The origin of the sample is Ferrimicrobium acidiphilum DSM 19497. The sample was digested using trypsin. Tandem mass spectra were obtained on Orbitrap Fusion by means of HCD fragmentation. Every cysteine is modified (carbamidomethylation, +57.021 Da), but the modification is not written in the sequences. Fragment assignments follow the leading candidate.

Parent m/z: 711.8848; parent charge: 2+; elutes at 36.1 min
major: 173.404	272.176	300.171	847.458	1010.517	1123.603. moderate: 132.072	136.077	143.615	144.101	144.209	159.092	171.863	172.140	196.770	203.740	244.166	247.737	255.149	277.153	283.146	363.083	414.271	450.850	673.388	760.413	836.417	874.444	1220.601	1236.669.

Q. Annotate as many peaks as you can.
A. y2 +PK at 244.166, y4 +GI at 414.271, y7 +GTT at 673.388, y9 +SS at 847.458, y10 +Y at 1010.517, y11 +L at 1123.603, b2 +WI at 300.171, a2 at 272.176, int(LY) at 277.153, immonium Y at 136.077, immonium W at 159.092

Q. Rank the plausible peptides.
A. WILYSSGTTGIPK, 99%

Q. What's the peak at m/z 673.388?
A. You are looking at y7 at m/z 673.388, which corresponds to the last 7 residues (GTTGIPK), charge 1+.

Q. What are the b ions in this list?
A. b2.

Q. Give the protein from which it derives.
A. Acetyl-coenzyme A synthetase (acsA3, A0A0D8FSF9), residues 262 to 274.